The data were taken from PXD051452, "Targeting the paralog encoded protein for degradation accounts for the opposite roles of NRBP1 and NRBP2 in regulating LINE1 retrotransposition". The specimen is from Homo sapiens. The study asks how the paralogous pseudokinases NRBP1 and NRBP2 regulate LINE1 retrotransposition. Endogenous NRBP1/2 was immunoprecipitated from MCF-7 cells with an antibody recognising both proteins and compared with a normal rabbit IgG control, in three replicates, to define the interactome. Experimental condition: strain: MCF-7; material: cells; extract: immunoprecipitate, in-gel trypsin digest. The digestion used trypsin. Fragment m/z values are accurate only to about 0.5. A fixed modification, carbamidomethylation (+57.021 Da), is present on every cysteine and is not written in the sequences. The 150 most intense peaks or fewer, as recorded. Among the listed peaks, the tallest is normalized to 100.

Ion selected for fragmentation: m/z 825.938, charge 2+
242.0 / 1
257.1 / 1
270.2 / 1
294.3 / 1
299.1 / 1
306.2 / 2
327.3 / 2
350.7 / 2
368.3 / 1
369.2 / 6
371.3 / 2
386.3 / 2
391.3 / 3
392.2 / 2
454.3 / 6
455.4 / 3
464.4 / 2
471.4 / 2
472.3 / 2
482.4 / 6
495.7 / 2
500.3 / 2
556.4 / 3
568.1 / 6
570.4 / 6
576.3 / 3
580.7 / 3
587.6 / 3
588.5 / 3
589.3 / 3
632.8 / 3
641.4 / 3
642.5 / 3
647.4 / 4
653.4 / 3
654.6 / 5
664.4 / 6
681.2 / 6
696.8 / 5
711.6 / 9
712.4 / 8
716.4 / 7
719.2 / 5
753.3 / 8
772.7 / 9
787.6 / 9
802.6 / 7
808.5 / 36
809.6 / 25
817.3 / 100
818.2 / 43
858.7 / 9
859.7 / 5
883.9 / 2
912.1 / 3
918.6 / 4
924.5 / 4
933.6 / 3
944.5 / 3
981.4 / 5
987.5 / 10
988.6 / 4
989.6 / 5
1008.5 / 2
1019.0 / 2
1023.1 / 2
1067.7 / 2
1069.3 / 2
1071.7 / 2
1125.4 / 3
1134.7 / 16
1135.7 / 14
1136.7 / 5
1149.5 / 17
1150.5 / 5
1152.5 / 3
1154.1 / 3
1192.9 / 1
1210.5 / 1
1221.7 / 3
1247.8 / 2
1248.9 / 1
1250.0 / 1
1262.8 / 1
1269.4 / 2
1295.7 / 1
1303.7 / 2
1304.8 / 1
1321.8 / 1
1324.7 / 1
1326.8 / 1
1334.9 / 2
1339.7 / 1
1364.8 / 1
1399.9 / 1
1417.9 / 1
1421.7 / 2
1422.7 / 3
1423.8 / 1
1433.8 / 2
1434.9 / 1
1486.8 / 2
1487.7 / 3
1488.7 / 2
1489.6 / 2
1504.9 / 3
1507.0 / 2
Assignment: QTSSIFEAAKQELAK - 99%
Molecular formula: C72H119N19O25 | Matched intensity: 40% | Cleavages seen: 9 of 14 | Species: Homo sapiens | Order not fixed by the main ion series: Q1-T2, Q11-K15
Peak labels:
ion	m/z
y5	588.5
y6	716.4
y7	787.6
y8	858.7
y9	987.5
y10	1134.7
y11	1247.8
y12	1334.9
y13	1421.7
y13 2+	711.6
b6	664.4
y5-H2O	570.4
b5-NH3	500.3
b6-NH3	647.4
b9-NH3	918.6
b12-NH3	1303.7
b14-NH3	1487.7
precursor-H2O 2+	817.3
y8 isotope	859.7
y9 isotope	988.6
y10 isotope	1135.7
y11 isotope	1248.9
b12-NH3 isotope	1304.8
b14-NH3 isotope	1488.7